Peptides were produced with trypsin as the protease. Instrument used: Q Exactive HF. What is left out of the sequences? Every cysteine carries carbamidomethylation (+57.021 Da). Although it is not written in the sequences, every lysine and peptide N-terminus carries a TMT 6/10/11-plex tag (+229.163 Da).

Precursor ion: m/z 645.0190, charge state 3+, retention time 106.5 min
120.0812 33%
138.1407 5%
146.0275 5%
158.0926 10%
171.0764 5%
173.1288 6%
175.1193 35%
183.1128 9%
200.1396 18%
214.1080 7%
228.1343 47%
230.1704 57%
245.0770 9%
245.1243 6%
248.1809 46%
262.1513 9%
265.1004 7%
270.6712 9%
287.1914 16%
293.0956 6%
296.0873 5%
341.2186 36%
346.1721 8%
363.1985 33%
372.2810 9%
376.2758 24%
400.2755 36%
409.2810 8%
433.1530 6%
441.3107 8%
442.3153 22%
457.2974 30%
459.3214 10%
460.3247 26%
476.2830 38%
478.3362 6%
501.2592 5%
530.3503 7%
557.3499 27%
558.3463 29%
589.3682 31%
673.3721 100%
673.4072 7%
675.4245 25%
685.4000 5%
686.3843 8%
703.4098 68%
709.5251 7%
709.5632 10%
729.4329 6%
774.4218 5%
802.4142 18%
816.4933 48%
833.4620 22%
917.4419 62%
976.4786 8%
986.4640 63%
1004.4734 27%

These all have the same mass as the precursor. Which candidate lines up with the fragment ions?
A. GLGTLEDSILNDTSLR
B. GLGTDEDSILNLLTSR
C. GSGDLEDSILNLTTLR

B fits best. The number of matched b and y ions is 6 for A, 15 for B and 2 for C.

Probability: 99%
What each peak is: b5 = 673.37, y6 = 703.41, b8-H2O = 986.46, b7 = 917.44, cleaved tag = 230.17, y7 = 816.49, LN internal = 228.13, y4 = 476.28, ILN internal = 341.22, b2 = 400.28, y1 = 175.12, y3 = 363.20, y5 = 589.37, b3 = 457.30, b4 = 558.35, b8 = 1004.47, b6 = 802.41, LN-CO internal = 200.14, b1 = 287.19, y1-NH3 = 158.09, DE internal = 245.08, y2 = 262.15, a2 = 372.28, a8 = 976.48, y6-NH3 = 686.38, y3-NH3 = 346.17, a4 = 530.35, y2-NH3 = 245.12, a6 = 774.42, y6-H2O = 685.40